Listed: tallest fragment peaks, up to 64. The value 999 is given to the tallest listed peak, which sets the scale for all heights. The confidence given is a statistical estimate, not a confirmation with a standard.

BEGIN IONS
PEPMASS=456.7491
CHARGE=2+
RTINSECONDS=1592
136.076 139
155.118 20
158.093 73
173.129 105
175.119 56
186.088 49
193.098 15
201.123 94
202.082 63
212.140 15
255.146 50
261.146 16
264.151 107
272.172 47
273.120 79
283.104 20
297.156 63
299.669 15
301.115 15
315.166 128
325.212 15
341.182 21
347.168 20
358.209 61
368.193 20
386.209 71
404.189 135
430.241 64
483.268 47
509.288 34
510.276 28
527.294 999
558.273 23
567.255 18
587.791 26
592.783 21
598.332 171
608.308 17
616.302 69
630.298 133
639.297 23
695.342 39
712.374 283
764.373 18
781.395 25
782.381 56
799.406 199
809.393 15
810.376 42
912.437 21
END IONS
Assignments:
527.29  y5
712.37  y7
799.41  y8
598.33  y6
315.17  b3
264.15  y5++
173.13  a2
201.12  b2
273.12  internal SNA
158.09  y1-NH3
430.24  y4
202.08  internal SN
297.16  b3-H2O
782.38  y8-NH3
175.12  y1
255.15  y2-NH3
186.09  internal NA
272.17  y2
695.34  y7-NH3
509.29  y5-H2O
781.40  y8-H2O
368.19  b4-H2O
299.67  y6++
Best hit: LSNAPGTPR 0.99
Elemental formula: C38H65N13O13
Monoisotopic mass: 911.4825 Da
Bond coverage: 7 of 8
From protein: Single-stranded DNA-binding protein 4 (SSBP4, Q9BWG4)
Location: 349-357
Species: Homo sapiens
Neutral mass: 911.484 Da
Residues the ladder does not order: G6-T7

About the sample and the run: Sample organism: Homo sapiens. The peptide ions were fragmented by HCD.